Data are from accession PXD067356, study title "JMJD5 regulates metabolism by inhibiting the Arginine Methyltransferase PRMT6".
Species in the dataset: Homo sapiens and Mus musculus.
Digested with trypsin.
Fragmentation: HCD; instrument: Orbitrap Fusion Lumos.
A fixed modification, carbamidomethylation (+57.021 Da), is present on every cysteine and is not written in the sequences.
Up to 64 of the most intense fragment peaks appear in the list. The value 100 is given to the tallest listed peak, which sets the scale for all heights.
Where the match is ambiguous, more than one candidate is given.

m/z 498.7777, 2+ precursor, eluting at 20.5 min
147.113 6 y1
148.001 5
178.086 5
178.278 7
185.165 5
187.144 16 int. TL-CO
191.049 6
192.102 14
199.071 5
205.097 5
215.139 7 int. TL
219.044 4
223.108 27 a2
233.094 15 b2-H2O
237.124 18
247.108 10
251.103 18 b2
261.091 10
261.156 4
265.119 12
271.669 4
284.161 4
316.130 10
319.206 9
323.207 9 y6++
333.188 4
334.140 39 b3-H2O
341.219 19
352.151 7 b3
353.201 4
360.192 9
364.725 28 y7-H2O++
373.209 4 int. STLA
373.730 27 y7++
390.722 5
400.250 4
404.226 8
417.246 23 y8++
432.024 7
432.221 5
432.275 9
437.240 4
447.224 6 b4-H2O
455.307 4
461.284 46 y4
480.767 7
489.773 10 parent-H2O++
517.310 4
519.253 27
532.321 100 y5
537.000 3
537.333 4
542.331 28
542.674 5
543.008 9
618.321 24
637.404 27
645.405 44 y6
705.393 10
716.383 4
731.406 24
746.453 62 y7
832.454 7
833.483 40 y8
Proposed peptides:
  YSTLAGTRK (confident)
Elemental formula: C43H73N13O14; Calculated monoisotopic mass: 995.5400 Da; Bond coverage: 6 of 8; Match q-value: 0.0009; Observed mass: 995.541 Da; Specificity: one end was not made by the enzyme; Residues whose order the peaks leave open: G6-R8